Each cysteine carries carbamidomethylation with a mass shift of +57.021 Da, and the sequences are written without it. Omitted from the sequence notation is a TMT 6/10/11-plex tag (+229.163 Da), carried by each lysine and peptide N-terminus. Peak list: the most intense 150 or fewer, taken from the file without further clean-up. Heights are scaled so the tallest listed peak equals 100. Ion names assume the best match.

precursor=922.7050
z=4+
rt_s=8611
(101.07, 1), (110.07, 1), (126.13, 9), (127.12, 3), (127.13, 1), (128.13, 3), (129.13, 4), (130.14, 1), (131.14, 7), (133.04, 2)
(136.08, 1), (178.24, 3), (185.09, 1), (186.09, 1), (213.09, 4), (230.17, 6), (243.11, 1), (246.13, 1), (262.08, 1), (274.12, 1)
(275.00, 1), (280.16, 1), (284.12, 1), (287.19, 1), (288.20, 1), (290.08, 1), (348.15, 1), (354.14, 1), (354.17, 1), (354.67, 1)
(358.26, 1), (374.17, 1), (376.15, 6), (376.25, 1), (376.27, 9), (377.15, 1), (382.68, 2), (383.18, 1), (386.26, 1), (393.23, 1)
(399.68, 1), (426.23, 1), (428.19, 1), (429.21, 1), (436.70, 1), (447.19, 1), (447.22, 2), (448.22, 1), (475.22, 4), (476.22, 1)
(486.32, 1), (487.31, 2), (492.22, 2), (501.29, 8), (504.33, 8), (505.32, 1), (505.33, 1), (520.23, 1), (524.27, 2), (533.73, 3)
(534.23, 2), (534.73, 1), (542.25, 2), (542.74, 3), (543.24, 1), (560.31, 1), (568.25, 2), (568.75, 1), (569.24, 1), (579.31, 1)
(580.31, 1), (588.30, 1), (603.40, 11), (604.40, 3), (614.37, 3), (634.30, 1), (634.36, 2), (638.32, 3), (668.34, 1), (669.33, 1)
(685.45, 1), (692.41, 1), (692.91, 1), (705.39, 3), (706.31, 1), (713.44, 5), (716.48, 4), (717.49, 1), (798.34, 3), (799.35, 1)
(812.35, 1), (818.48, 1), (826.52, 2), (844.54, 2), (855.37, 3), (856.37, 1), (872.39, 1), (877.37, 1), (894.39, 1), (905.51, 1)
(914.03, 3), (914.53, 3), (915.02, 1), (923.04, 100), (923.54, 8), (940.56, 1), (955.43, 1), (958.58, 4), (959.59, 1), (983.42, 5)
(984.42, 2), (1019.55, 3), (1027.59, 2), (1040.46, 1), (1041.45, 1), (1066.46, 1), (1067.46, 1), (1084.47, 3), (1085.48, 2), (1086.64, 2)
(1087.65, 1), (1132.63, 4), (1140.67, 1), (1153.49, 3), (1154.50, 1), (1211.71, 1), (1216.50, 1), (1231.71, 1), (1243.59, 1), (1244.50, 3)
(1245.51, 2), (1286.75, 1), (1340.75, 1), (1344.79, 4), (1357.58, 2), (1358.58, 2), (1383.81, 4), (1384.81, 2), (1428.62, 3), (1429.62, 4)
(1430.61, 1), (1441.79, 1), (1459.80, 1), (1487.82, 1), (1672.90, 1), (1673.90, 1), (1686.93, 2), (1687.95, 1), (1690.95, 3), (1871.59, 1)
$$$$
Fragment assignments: 603.40 y3; 126.13 reporter; 376.27 y1; 504.33 y2; 131.14 reporter; 376.15 int. PDY; 230.17 whole tag; 983.42 b6; 129.13 reporter; 716.48 y4; 958.58 y6; 1383.81 y10; 1429.62 b10 iso1; 475.22 int. PDYV; 798.34 b4; 1428.62 b10; 1244.50 b8; 604.40 y3 iso1; 638.32 b3; 1084.47 b7; 128.13 reporter; 127.12 reporter; 855.37 b5; 1384.81 y10 iso1; 1358.58 b9 iso1; 1357.58 b9; 984.42 b6 iso1; 844.54 y5; 133.04 immonium C(cam); 487.31 y2-17; 1086.64 y7; 1245.51 b8 iso1; 1085.48 b7 iso1; 524.27 b2; 959.59 y6 iso1; 856.37 b5 iso1; 393.23 b1; 358.26 y1-18; 505.33 y2 iso1; 1216.50 a8; 692.41 y10^2+; 717.49 y4 iso1; 955.43 a6; 799.35 b4 iso1; 588.30 int. PDYVL; 426.23 int. PSLQ; 692.91 y10^2+ iso1; 668.34 int. PSLQNQ; 136.08 immonium Y; 101.07 immonium Q; 377.15 int. PDY iso1; 284.12 int. APD; 1066.46 b7-18; 1672.90 y12; 447.19 int. APDY; 1286.75 y9; 1087.65 y7 iso1; 1673.90 y12 iso1; 130.14 reporter; 486.32 y2-18; 476.22 int. PDYV iso1; 669.33 int. PSLQNQ iso1; 127.13 reporter
Ranking:
1) YMNCGQTCIAPDYVLCEPSLQNQIVQK - 99%
Modifications: only the fixed ones
Elemental formula: C153[13C]8H257N39[15N]2O49S4
Calculated monoisotopic mass: 3686.7971 Da
Protein: Aldehyde dehydrogenase (ALDH3A2, A0ABI7XY13)
Position in protein: 234-260
Species: Felis catus
Neutral mass: 3686.791 Da
Residues whose order the peaks leave open: P11-L15, C16-E17, S19-L20

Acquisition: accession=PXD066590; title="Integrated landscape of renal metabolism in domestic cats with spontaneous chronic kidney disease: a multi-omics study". Sample species: Felis catus. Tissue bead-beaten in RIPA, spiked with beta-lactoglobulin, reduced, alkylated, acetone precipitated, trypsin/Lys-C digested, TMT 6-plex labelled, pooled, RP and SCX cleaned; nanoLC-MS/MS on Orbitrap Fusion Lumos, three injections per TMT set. Sample conditions: material: kidney cortex. Protein digestion was performed with trypsin. Mass spectrometer used: Orbitrap Fusion Lumos.